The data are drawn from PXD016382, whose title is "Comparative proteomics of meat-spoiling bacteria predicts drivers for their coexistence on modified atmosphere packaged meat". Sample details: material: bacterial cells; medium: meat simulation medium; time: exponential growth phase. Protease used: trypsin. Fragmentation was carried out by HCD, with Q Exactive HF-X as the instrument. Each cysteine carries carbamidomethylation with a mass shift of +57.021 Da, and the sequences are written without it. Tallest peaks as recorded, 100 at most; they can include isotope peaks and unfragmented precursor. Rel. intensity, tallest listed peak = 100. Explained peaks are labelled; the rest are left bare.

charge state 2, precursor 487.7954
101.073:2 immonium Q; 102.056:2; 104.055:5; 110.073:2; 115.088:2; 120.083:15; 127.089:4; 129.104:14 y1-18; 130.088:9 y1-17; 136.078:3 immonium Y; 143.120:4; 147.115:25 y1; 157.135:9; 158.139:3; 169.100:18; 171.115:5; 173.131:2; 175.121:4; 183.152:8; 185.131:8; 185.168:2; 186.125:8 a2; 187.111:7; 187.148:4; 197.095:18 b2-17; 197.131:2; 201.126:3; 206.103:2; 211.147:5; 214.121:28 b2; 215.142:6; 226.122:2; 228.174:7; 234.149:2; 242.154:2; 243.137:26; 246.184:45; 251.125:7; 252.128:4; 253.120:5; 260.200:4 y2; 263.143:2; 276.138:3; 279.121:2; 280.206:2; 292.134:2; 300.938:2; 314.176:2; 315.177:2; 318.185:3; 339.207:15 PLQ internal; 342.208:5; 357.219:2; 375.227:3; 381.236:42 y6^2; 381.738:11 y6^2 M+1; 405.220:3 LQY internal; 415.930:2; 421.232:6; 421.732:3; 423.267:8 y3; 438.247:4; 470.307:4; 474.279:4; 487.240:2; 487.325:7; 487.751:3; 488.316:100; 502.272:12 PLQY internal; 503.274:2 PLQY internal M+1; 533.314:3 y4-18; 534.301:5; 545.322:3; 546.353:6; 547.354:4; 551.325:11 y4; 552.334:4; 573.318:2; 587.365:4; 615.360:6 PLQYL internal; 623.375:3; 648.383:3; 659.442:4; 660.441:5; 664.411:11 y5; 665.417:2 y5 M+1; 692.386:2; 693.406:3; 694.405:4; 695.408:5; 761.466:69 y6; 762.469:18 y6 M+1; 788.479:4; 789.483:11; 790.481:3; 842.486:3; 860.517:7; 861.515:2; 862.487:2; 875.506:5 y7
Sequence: VNPLQYLK
Conf.: 0.99
PTMs: none | Calculated monoisotopic mass: 973.5597 Da | Intensity explained: 41% | Backbone bonds with an ion: 7 of 7 | From protein: L-cystine uptake protein TcyP (CKN69_05970, A0A4R9CJ90) | Residues: 288-295 | Protein's organism: Carnobacterium divergens | Observed mass: 973.576 Da